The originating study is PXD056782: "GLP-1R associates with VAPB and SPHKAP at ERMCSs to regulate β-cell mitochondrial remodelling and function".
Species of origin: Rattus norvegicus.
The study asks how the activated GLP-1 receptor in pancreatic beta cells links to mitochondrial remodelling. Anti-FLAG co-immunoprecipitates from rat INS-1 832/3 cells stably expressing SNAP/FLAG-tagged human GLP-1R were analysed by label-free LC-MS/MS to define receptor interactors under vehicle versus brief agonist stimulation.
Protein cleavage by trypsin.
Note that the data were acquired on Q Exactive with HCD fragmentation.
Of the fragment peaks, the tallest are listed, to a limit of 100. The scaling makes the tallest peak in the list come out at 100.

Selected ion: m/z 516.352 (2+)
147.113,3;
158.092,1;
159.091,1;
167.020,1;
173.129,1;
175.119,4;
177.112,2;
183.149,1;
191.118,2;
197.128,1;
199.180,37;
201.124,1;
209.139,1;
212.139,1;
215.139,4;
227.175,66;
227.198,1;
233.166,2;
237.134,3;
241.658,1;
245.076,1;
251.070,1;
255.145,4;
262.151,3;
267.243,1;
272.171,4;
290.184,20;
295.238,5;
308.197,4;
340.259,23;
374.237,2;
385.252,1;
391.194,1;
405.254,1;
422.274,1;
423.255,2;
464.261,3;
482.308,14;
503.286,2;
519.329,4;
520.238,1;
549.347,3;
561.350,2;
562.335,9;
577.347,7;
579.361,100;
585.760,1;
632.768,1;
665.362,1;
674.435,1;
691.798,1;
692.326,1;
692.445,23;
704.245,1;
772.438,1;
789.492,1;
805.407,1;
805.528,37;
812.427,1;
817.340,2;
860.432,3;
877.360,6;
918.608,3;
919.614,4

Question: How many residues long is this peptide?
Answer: 9 residues in total.

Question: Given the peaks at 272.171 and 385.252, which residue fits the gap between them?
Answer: Subtraction gives 113.081, which matches the residue mass of leucine or isoleucine (L/I) (113.084).

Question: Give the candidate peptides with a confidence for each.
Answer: ILLLPPLPR [very strong, 99%]

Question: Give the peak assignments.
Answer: 158.092 [y1-17], 175.119 [y1], 199.180 [a2], 227.175 [b2], 241.658 [y4^2], 255.145 [y2-17], 272.171 [y2], 290.184 [y5^2], 308.197 [internal-LPP], 340.259 [b3], 385.252 [y3], 482.308 [y4], 562.335 [y5-17], 579.361 [y5], 692.445 [y6], 805.528 [y7], 918.608 [y8], 919.614 [y8 13C]

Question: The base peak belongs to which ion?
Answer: That's y5 at m/z 579.361, in other words the last 5 residues (PPLPR), charge 1+.